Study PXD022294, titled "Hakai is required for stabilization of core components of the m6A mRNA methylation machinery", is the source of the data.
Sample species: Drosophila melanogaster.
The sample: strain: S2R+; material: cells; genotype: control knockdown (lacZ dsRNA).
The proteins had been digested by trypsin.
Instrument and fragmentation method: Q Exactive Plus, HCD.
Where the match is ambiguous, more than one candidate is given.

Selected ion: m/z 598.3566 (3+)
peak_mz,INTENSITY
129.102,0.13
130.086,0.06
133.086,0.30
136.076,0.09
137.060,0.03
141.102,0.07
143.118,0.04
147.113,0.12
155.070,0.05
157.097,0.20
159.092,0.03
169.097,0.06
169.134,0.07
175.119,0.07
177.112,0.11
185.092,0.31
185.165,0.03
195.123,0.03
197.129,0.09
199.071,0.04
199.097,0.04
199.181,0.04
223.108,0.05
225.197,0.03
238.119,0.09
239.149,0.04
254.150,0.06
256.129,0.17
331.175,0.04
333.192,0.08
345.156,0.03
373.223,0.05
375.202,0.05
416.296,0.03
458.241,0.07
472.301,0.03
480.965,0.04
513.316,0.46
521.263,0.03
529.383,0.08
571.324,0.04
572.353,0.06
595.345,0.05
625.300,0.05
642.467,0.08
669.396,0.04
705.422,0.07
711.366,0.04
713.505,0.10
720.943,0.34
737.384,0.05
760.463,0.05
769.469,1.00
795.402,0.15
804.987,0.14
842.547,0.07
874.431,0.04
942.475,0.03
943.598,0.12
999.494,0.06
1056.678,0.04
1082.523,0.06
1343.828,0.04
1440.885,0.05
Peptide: SPAPPSSLLTEALLLRK (firm, 99%)
Mods: none
Chemical formula: C81H141N21O24
Calculated monoisotopic mass: 1792.0458 Da
Mass error: +1.2 ppm
Explained intensity: 63%
Backbone bonds with an ion: 12 of 16
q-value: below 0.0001
Measured neutral mass: 1792.048 Da
Order taken from the database: S1-P2, S6-L8, L15-R16
Peak labels:
* 147.113 = y1
* 416.296 = y3
* 529.383 = y4
* 642.467 = y5
* 713.505 = y6
* 842.547 = y7
* 943.598 = y8
* 472.301 = y8++
* 1056.678 = y9
* 1343.828 = y12
* 1440.885 = y13
* 720.943 = y13++
* 769.469 = y14++
* 513.316 = y14+++
* 804.987 = y15++
* 185.092 = b2
* 256.129 = b3
* 737.384 = b8
* 129.102 = y1-H2O
* 130.086 = y1-NH3
* 760.463 = y14-H2O++
* 238.119 = b3-H2O
* 157.097 = a2
* 141.102 = int. PA-CO
* 169.097 = int. PA
* 595.345 = int. PPSSLL